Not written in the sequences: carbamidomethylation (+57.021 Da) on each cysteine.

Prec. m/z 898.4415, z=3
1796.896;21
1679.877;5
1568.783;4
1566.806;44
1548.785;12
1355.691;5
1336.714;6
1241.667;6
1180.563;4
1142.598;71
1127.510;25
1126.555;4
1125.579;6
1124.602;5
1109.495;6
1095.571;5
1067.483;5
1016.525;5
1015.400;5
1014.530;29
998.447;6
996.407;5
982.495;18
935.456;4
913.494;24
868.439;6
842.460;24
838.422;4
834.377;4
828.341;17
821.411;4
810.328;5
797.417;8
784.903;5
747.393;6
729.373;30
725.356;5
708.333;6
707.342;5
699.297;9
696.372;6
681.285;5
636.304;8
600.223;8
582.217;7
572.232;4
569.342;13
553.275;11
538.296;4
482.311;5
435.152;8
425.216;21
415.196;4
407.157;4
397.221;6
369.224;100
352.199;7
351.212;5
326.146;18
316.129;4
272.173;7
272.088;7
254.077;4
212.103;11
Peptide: N(deam)SSYFVEWIPNNVQTALCSIPPR
Confidence: 98%
Matched intensity: 78%; Neutral mass: 2692.303 Da; Stretches of unproven order: N1-F5, P10-N11, P22-R23
Peaks accounted for:
y3 369.224
y10 1142.598
y14 1566.806
y6 729.373
y9 1014.530
b9 1127.510
y8 913.494
y7 842.460
internal-PNNV 425.216
internal-PNN 326.146
b7 828.341
y5 569.342
y14-18 1548.785
internal-PNNVQ 553.275
internal-PN 212.103
b6 699.297
b5 600.223
b4-18 435.152
y3-17 352.199
b5-18 582.217
y2 272.173
b3-18 272.088
y10-17 1125.579
b9-18 1109.495
internal-WIP 397.221
y11 1241.667
y4 482.311
y10-18 1124.602
y15 1679.877
y3-18 351.212
y12 1355.691
b7-18 810.328
b6-18 681.285
b8-18 996.407
a5 572.232
internal-VEW 415.196
internal-EW 316.129

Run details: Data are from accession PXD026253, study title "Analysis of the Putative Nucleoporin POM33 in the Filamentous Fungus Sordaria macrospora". Sample species: Sordaria macrospora. The study asks which proteins interact with the putative nucleoporin POM33 in Sordaria macrospora, and whether it anchors the STRIPAK complex. TagRFP-T pulldowns from a POM33-TagRFP-T complemented deletion strain were compared with a free TagRFP-T control strain, with three biological replicates in two independent experiments, followed by label-free quantification. Sample conditions: material: mycelium; medium: biomalt maize medium (BMM), liquid; time: 3 days growth; extract: anti-TagRFP-T pulldown, in-gel tryptic digest. Protease used: trypsin. The instrument in this experiment was Q Exactive HF. Peaks come from MaxQuant's processed lists, in which most multiply charged fragments are given as 1+.